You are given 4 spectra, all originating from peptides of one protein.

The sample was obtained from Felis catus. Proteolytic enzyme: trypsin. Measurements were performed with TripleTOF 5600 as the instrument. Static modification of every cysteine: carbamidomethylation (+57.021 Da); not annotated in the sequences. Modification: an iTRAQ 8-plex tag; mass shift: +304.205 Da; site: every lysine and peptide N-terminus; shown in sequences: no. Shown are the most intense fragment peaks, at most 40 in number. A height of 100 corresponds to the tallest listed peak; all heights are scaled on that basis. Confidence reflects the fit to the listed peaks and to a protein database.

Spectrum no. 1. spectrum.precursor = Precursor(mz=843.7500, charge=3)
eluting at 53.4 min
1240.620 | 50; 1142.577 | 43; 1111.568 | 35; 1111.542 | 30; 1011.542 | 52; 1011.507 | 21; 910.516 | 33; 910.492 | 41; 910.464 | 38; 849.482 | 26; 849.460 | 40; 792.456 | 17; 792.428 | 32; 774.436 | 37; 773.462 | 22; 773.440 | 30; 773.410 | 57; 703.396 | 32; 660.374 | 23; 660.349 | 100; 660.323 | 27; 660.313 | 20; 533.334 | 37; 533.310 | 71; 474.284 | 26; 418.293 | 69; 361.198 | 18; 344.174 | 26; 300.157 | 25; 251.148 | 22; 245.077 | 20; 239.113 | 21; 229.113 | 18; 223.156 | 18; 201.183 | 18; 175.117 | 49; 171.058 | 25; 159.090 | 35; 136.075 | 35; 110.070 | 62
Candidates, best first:
1. LDTSAGFDEFMTHLGELWR, probability 99%
Assigned peaks: 110.070 = imm. H, 159.090 = imm. W, 175.117 = y1, 239.113 = internal TH, 245.077 = internal DE, 300.157 = internal LGE, 344.174 = y2-NH3, 361.198 = y2, 418.293 = b1, 474.284 = y3, 660.349 = y5, 703.396 = b4-H2O, 773.440 = y6, 774.436 = b5-H2O, 792.428 = b5, 849.460 = b6, 910.492 = y7, 1011.542 = y8, 1111.568 = b8, 1142.577 = y9, 1240.620 = b9

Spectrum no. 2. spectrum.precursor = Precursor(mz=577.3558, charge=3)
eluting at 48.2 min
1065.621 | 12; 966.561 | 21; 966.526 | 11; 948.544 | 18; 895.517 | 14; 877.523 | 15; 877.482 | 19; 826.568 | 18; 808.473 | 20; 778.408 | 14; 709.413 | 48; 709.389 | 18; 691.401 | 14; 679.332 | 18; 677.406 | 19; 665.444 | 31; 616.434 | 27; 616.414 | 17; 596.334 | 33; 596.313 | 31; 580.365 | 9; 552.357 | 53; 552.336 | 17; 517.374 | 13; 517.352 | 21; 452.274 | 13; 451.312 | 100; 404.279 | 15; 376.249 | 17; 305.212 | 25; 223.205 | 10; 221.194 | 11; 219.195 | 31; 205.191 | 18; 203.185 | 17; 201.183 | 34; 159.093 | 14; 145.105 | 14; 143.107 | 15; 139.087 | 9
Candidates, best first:
1. FGSLVSAVITK, probability 99%
Assigned peaks: 305.212 = whole tag, 451.312 = y1, 452.274 = b1, 552.357 = y2, 596.334 = b3, 665.444 = y3, 691.401 = b4-H2O, 709.413 = b4, 808.473 = b5, 877.523 = b6-H2O, 895.517 = b6, 948.544 = b7-H2O, 966.561 = b7, 1065.621 = b8

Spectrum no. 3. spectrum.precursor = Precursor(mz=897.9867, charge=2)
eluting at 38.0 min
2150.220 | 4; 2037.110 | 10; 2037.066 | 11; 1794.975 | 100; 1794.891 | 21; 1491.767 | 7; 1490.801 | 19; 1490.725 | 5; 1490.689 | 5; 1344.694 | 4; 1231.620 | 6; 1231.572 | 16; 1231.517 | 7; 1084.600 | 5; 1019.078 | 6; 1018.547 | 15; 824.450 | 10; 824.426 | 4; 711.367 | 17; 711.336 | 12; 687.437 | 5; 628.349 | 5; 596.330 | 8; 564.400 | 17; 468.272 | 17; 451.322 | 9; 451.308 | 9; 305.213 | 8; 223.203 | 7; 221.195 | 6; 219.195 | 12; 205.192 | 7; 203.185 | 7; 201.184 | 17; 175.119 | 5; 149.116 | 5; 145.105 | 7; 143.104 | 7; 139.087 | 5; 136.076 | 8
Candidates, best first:
1. YQDLYEDLK, probability 99%
Assigned peaks: 136.076 = imm. Y, 305.213 = whole tag, 451.322 = y1, 468.272 = b1, 564.400 = y2, 596.330 = b2, 711.367 = b3, 824.450 = b4, 1084.600 = y6, 1231.572 = b7, 1794.975 = p

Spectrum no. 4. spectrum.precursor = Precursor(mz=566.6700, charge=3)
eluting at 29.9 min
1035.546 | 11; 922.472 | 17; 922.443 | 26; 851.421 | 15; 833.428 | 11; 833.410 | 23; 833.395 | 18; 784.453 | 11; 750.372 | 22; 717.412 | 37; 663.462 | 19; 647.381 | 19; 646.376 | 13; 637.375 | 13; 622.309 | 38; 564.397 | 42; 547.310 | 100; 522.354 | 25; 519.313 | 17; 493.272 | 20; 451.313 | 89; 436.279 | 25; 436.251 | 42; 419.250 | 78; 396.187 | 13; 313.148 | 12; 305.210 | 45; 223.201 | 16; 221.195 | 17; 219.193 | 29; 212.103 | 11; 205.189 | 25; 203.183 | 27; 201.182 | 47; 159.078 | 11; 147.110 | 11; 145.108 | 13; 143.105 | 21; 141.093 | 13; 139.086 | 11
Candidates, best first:
1. MGEQTALVLK, probability 99%
Assigned peaks: 305.210 = whole tag, 436.251 = b1, 451.313 = y1, 493.272 = b2, 564.397 = y2, 622.309 = b3, 663.462 = y3, 750.372 = b4, 833.410 = b5-H2O, 851.421 = b5, 922.472 = b6, 1035.546 = b7

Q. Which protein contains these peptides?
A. Ring finger protein 213 (RNF213, A0ABI7Z923).